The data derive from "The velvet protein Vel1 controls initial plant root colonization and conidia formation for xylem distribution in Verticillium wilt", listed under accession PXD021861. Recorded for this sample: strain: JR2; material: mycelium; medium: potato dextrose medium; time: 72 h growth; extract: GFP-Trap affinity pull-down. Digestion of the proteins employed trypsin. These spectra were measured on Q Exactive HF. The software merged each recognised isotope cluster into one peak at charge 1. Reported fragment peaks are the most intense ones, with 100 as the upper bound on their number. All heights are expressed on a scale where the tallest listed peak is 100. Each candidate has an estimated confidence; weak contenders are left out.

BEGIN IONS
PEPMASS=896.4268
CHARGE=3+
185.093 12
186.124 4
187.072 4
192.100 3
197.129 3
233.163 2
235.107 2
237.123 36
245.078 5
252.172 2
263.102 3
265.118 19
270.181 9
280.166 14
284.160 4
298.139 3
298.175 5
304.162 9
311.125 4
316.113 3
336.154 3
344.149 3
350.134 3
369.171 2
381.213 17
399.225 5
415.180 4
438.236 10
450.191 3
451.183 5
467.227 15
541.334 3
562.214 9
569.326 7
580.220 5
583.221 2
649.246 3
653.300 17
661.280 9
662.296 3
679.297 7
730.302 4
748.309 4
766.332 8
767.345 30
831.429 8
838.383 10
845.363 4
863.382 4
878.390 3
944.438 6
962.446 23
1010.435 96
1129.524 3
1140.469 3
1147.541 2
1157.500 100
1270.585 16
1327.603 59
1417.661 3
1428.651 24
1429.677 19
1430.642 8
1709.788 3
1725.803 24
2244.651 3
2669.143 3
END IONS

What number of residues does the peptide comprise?
The peptide is 24 residues long.

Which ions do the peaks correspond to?
y9 = 1157.500; y8 = 1010.435; y11 = 1327.603; a2 = 237.123; y5 = 767.345; y15 = 1725.803; y12 = 1428.651; b9 = 962.446; b2 = 265.118; y4 = 653.300; internal SPVP = 381.213; y10 = 1270.585; y3 = 467.227; internal PSI-H2O = 280.166; internal SP = 185.093; y6 = 838.383; y2 = 304.162; b6-H2O = 661.280; b5-H2O = 562.214; b7 = 766.332; b6 = 679.297; internal PSITGL = 569.326; b9-H2O = 944.438; b4 = 451.183; internal PSI = 298.175; internal PSIT = 399.225; internal DE = 245.078; b5 = 580.220; internal VSP = 284.160; internal AD = 187.072; b7-H2O = 748.309; b8-H2O = 845.363; b8 = 863.382; internal ADEV = 415.180; internal YAD = 350.134; internal FD = 263.102; b3 = 336.154; internal ADE = 316.113; y9-NH3 = 1140.469; y3-NH3 = 450.191; y7-NH3 = 878.390; internal PV = 197.129; internal YA = 235.107

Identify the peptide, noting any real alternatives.
TYADEVSPVPSITGLFDGANWYER
ID confidence: confident
Also possible: none found